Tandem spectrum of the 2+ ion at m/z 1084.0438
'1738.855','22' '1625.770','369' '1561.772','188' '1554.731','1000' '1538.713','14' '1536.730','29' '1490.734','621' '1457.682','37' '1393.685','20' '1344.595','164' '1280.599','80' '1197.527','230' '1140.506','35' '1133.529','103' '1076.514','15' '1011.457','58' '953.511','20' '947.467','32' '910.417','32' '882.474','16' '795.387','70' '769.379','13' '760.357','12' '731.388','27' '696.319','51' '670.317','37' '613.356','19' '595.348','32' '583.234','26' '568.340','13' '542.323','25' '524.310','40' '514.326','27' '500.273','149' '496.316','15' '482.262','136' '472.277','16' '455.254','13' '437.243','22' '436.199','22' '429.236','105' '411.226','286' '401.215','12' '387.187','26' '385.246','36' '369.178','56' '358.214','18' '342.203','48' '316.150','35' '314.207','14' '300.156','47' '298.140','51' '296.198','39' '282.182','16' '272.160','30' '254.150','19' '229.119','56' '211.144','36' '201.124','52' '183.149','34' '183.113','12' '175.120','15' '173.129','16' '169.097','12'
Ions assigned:
* 1554.731 = y13
* 1490.734 = y13-CH4SO
* 1625.770 = y14
* 411.226 = b4-H2O
* 1197.527 = y10
* 1561.772 = y14-CH4SO
* 1344.595 = y11
* 429.236 = b4
* 1133.529 = y10-CH4SO
* 1280.599 = y11-CH4SO
* 795.387 = y6
* 1011.457 = y8
* 229.119 = b2
* 201.124 = a2
* 298.140 = int. DLS-H2O
* 696.319 = y5
* 342.203 = b3
* 524.310 = b5-H2O
* 1457.682 = y12
* 211.144 = int. PL
* 385.246 = int. LSIA
* 316.150 = int. DLS
* 1140.506 = y9
* 183.149 = int. PL-CO
* 595.348 = b6-H2O
* 947.467 = y8-CH4SO
* 910.417 = y7
* 272.160 = int. SIA
* 1536.730 = y13-H2O
* 514.326 = a5
* 731.388 = y6-CH4SO
* 583.234 = y4
* 542.323 = b5
* 436.199 = y3
* 1738.855 = y15
* 1393.685 = y12-CH4SO
* 613.356 = b6
* 254.150 = int. SIA-H2O
* 358.214 = int. PLF
* 282.182 = int. IAP
* 175.120 = y1
* 1076.514 = y9-CH4SO
* 314.207 = a3
* 169.097 = int. AP
Likeliest peptide: IDLSIAPLFGETDVLM(ox)C(cam)TR - secure, 99%
Formula: C94H155N23O31S2; Theoretical neutral mass: 2166.0701 Da; Error: +1.4 ppm; Intensity explained: 86%; Bonds covered: 16 of 18; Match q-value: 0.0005; Order not fixed by the main ion series: I1-D2, C17-T18

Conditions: Organism of origin: Enterobacter cloacae. Experimental condition: strain: ATCC 23355; material: cell lysate; extract: streptavidin enrichment of click-labelled proteins. The digest was prepared with trypsin. Acquisition instrument: Q Exactive Plus. Charge deconvolution was applied to those fragments whose charge was readable.